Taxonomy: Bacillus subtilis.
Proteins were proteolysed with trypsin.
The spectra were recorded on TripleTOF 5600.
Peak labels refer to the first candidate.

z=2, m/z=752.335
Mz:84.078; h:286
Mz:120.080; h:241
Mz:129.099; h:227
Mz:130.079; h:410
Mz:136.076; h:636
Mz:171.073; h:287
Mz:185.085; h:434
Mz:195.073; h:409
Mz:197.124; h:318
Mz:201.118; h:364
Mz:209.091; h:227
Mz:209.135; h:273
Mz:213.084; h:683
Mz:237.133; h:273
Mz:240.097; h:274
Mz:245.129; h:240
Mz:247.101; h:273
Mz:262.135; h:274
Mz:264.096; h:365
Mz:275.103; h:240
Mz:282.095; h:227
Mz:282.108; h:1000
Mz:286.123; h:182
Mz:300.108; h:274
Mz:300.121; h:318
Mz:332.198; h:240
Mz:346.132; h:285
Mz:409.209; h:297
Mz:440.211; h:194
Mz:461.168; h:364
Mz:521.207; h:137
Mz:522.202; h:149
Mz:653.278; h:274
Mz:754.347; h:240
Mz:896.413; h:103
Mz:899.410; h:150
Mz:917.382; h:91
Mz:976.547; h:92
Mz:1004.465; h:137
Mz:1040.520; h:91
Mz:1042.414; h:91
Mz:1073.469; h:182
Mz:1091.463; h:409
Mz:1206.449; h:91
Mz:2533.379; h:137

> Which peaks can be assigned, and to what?
262.135: y2
409.209: y3
653.278: y5
917.382: y7
1091.463: y9
213.084: b2
300.121: b3
195.073: b2-H2O
282.108: b3-H2O
120.080: immonium F
136.076: immonium Y

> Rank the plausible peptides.
1. DPSISSYTEDFDK | almost certain, 99%

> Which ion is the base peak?
m/z 282.108 corresponds to b3-H2O, i.e. the first 3 residues (DPS), charge 1+ after loss of water.

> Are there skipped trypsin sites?
There are none.